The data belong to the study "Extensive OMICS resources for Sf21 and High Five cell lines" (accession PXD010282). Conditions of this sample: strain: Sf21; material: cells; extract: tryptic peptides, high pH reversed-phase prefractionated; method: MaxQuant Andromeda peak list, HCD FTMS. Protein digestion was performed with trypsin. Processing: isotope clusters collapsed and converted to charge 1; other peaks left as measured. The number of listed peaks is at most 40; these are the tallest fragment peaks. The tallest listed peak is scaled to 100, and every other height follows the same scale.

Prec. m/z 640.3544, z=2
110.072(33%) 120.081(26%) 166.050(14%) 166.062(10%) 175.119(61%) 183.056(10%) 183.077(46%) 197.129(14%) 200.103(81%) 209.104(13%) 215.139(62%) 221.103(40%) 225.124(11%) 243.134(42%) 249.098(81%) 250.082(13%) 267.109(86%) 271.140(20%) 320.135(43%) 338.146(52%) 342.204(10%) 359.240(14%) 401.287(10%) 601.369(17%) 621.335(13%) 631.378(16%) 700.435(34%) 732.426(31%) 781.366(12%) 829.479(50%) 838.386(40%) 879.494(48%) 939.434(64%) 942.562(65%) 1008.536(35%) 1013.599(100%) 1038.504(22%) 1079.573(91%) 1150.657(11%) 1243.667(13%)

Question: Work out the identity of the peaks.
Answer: {"y1": 175.119, "y3": 359.240, "y5": 601.369, "y6": 700.435, "y7": 829.479, "y8": 942.562, "y9": 1013.599, "y10": 1150.657, "b2": 267.109, "b3": 338.146, "y6-NH3++": 342.204, "b2-H2O": 249.098, "b3-H2O": 320.135, "internal-HA": 209.104, "internal-LE-CO": 215.139, "internal-LE-H2O": 225.124, "internal-LE": 243.134, "imm H": 110.072}

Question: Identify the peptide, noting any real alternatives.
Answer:
- EHALEVLELAR - 0.99

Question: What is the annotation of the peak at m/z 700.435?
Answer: At m/z 700.435: y6, corresponding to the last 6 residues (VLELAR), charge 1+.

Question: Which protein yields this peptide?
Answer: Protein furry isoform X1 (LOC118261721, A0A9R0EGU3, Spodoptera frugiperda), residues 2900 to 2910 (not unique: other genes encoding it, 1).

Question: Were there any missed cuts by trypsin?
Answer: None present.

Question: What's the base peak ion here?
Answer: It is y9 at m/z 1013.599: the last 9 residues (ALEVLELAR), charge 1+.